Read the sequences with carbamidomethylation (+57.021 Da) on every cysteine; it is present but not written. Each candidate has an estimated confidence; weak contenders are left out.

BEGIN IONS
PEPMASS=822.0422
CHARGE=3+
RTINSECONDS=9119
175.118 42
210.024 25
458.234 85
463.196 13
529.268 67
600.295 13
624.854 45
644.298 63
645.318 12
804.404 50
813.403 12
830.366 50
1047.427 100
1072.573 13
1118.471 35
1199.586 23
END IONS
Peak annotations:
y1 +R: 175.118
y4 +PGE: 458.234
y5 +A: 529.268
y6 +D: 644.298
y7 +W: 830.366
y9 +GC: 1047.427
y10 +A: 1118.471
b11: 1199.586
b11 2+: 600.295
Proposed peptide: LKAAQDTLNEDFAGCWDAPGER - fairly high
Mods: only the fixed ones | Calculated mass: 2463.1125 Da | Precursor mass error: -3.1 ppm | Matched intensity: 74% | Protein's organism: Pseudomonas putida | Neutral mass: 2463.105 Da

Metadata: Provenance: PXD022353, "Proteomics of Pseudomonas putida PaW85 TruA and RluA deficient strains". In terms of species, the sample is from Pseudomonas putida KT2440. Sample details: strain: PaW85 (KT2440 isogenic); material: whole cells; genotype: rluA deletion; medium: M9 glucose + casamino acids; time: mid-log phase. Protein digestion was performed with trypsin. Mass spectrometer: LTQ Orbitrap XL.